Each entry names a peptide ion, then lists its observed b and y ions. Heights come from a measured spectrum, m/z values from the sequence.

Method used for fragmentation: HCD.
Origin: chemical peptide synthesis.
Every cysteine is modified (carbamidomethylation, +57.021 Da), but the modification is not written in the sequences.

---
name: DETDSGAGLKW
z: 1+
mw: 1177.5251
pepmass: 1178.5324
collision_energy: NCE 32
mz: [205.097, 245.077, 333.192, 346.124, 446.276, 461.151, 503.298, 548.183, 574.335, 605.205, 631.356, 676.242, 718.388, 733.263, 833.415, 846.348, 934.463, 974.443, 1063.505]
intensity: [40, 270, 999, 150, 120, 160, 430, 100, 170, 170, 320, 360, 509, 789, 100, 240, 180, 70, 180]
ann: ["y1", "b2", "y2", "b3", "y3", "b4", "y4", "b5", "y5", "b6", "y6", "b7", "y7", "b8", "y8", "b9", "y9", "b10", "y10"]

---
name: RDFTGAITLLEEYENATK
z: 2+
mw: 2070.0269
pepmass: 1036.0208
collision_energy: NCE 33
mz: [147.113, 248.160, 272.135, 319.198, 433.241, 488.267, 544.809, 562.283, 609.330, 648.310, 673.851, 725.346, 761.394, 854.389, 862.442, 912.444, 975.526, 983.432, 1088.610, 1096.516, 1209.600, 1217.652, 1346.695, 1509.758, 1638.801]
intensity: [579, 969, 230, 500, 709, 220, 360, 380, 70, 350, 100, 539, 629, 350, 529, 350, 999, 310, 689, 220, 90, 629, 849, 130, 330]
ann: ["y1", "y2", "b2", "y3", "y4", "b9(2+)", "b10(2+)", "y5", "b11(2+)", "b6", "b12(2+)", "y6", "b7", "y7", "b8", "b16(2+)", "b9", "y8", "b10", "y9", "y10", "b11", "b12", "b13", "b14"]

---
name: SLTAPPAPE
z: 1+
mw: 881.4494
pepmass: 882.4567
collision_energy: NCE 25
mz: [245.113, 470.261, 510.256, 581.293, 638.351]
intensity: [10, 30, 999, 50, 180]
ann: ["y2", "b5", "y5", "y6", "b7"]

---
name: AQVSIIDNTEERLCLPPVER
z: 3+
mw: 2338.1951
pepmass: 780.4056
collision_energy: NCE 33
mz: [175.119, 200.103, 299.171, 386.203, 500.283, 570.321, 597.336, 634.843, 699.364, 710.420, 749.888, 806.909, 864.423, 870.450, 920.965, 968.993, 977.507, 1021.023, 1070.557]
intensity: [180, 809, 130, 40, 10, 80, 180, 90, 30, 20, 50, 420, 470, 20, 799, 20, 290, 999, 699]
ann: ["y1", "b2", "b3", "b4", "y4", "y9(2+)", "y5", "y10(2+)", "y11(2+)", "y6", "y12(2+)", "y13(2+)", "y14(2+)", "y7", "y15(2+)", "b17(2+)", "y16(2+)", "y17(2+)", "y18(2+)"]

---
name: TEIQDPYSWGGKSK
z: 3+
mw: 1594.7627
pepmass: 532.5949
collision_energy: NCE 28
mz: [147.113, 231.098, 234.145, 238.645, 331.685, 344.182, 375.201, 419.261, 456.732, 472.240, 476.283, 505.259, 562.772, 587.267, 626.801, 662.362, 683.344, 747.865, 749.394, 847.383, 912.457, 934.415, 1009.510, 1124.537]
intensity: [30, 929, 50, 20, 60, 90, 90, 50, 20, 30, 330, 500, 270, 130, 330, 210, 999, 100, 300, 30, 40, 30, 240, 160]
ann: ["y1", "b2", "y2", "y5(2+)", "y6(2+)", "b3", "y7(2+)", "y4", "y8(2+)", "b4", "y5", "y9(2+)", "y10(2+)", "b5", "y11(2+)", "y6", "y12(2+)", "y13(2+)", "y7", "b7", "y8", "b8", "y9", "y10"]

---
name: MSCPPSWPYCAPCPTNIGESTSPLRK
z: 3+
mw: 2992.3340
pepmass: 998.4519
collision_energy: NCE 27
mz: [147.113, 219.080, 379.110, 487.767, 513.351, 544.309, 600.383, 660.248, 700.381, 701.430, 780.396, 788.462, 828.922, 846.327, 864.441, 917.505, 944.456, 974.527, 1025.988, 1074.514, 1087.611, 1167.554, 1201.654, 1211.070, 1259.596, 1308.123, 1337.511, 1399.754, 1656.837]
intensity: [39, 98, 255, 78, 118, 59, 59, 59, 235, 39, 39, 196, 215, 274, 176, 78, 78, 509, 59, 999, 98, 137, 78, 98, 274, 744, 39, 294, 215]
ann: ["y1", "b2", "b3", "y9(2+)", "y4", "y10(2+)", "y5", "b6", "y13(2+)", "y6", "y14(2+)", "y7", "y15(2+)", "b7", "y16(2+)", "y8", "y17(2+)", "y9", "y18(2+)", "y19(2+)", "y10", "y20(2+)", "y11", "y21(2+)", "y22(2+)", "y23(2+)", "b11", "y13", "y15"]

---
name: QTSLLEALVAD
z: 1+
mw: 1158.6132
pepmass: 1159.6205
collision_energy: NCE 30
mz: [230.114, 317.146, 430.230, 543.314, 672.356, 743.393, 856.477]
intensity: [310, 210, 420, 200, 230, 999, 529]
ann: ["b2", "b3", "b4", "b5", "b6", "b7", "b8"]

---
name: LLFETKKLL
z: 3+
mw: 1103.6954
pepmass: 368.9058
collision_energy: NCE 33
mz: [132.102, 227.175, 245.186, 301.715, 366.237, 373.281, 430.766, 439.771, 496.313, 501.376, 602.424, 731.466, 860.524, 878.535]
intensity: [487, 280, 219, 171, 73, 999, 183, 889, 146, 439, 840, 670, 146, 341]
ann: ["y1", "b2", "y2", "y5(2+)", "y6(2+)", "y3", "b7(2+)", "y7(2+)", "y8(2+)", "y4", "y5", "y6", "b7", "y7"]

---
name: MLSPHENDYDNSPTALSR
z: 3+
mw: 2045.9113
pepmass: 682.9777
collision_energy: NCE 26
mz: [175.119, 245.132, 262.151, 322.690, 332.164, 366.206, 375.235, 446.272, 462.698, 547.320, 566.276, 601.743, 644.373, 658.764, 695.318, 702.280, 731.405, 809.361, 809.858, 845.448, 858.385, 893.391, 901.901, 924.388, 960.474, 1087.451, 1202.478, 1316.521, 1403.553]
intensity: [20, 170, 60, 500, 50, 60, 70, 110, 20, 160, 10, 80, 999, 90, 20, 150, 180, 10, 130, 120, 70, 150, 160, 90, 90, 60, 120, 60, 80]
ann: ["y1", "b2", "y2", "y6(2+)", "b3", "y7(2+)", "y3", "y4", "b8(2+)", "y5", "b5", "b10(2+)", "y6", "b11(2+)", "b6", "b12(2+)", "y7", "b7", "y14(2+)", "y8", "y15(2+)", "b16(2+)", "y16(2+)", "b8", "y9", "b9", "b10", "b11", "b12"]

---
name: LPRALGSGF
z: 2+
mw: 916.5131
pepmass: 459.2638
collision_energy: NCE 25
mz: [166.086, 211.144, 223.108, 310.140, 348.214, 367.161, 367.245, 376.724, 402.722, 438.282, 480.245, 551.282, 551.366, 608.388, 695.420, 707.383, 752.441, 804.436]
intensity: [799, 30, 629, 80, 20, 70, 30, 70, 360, 70, 20, 20, 260, 260, 649, 120, 999, 509]
ann: ["y1", "b2", "y2", "y3", "b7(2+)", "y4", "b3", "b8(2+)", "y8(2+)", "b4", "y5", "y6", "b5", "b6", "b7", "y7", "b8", "y8"]

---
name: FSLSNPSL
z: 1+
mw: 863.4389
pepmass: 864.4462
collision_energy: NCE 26
mz: [219.134, 235.108, 316.187, 348.192, 430.230, 435.224, 517.262, 549.267, 630.346, 646.320, 717.378, 733.352]
intensity: [40, 40, 999, 50, 260, 60, 70, 390, 70, 60, 20, 50]
ann: ["y2", "b2", "y3", "b3", "y4", "b4", "y5", "b5", "y6", "b6", "y7", "b7"]

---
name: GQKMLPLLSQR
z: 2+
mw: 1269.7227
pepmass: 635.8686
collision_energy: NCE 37
mz: [175.119, 186.087, 314.182, 390.210, 445.223, 503.294, 558.307, 616.378, 713.430, 826.515, 957.555, 1085.650]
intensity: [180, 120, 40, 70, 210, 50, 60, 50, 999, 430, 420, 150]
ann: ["y1", "b2", "b3", "y3", "b4", "y4", "b5", "y5", "y6", "y7", "y8", "y9"]

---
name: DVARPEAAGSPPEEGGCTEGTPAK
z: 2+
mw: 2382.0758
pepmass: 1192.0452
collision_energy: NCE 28
mz: [147.113, 218.150, 315.203, 416.250, 442.241, 473.272, 602.314, 668.336, 703.362, 739.373, 760.852, 810.410, 863.393, 867.432, 891.392, 954.464, 955.913, 971.428, 977.436, 984.424, 1034.948, 1049.479, 1051.517, 1083.474, 1084.997, 1106.478, 1118.992, 1134.532, 1277.612, 1332.574, 1406.655, 1429.626]
intensity: [80, 50, 999, 90, 200, 250, 50, 90, 60, 70, 20, 110, 20, 70, 20, 609, 20, 30, 160, 40, 100, 40, 30, 20, 50, 100, 90, 470, 80, 30, 50, 100]
ann: ["y1", "y2", "y3", "y4", "b4", "y5", "y6", "b6", "y7", "b7", "b16(2+)", "b8", "y8", "b9", "b18(2+)", "b10", "b19(2+)", "y20(2+)", "y10", "b20(2+)", "b21(2+)", "y21(2+)", "b11", "b22(2+)", "y22(2+)", "y11", "b23(2+)", "y23(2+)", "b13", "y13", "b14", "y14"]

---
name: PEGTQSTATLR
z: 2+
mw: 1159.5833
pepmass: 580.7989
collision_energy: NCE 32
mz: [175.119, 227.103, 284.124, 288.203, 385.172, 389.251, 460.288, 513.230, 561.336, 648.367, 776.426, 877.474, 934.495, 1063.538]
intensity: [150, 440, 140, 20, 80, 50, 80, 50, 140, 420, 290, 160, 999, 529]
ann: ["y1", "b2", "b3", "y2", "b4", "y3", "y4", "b5", "y5", "y6", "y7", "y8", "y9", "y10"]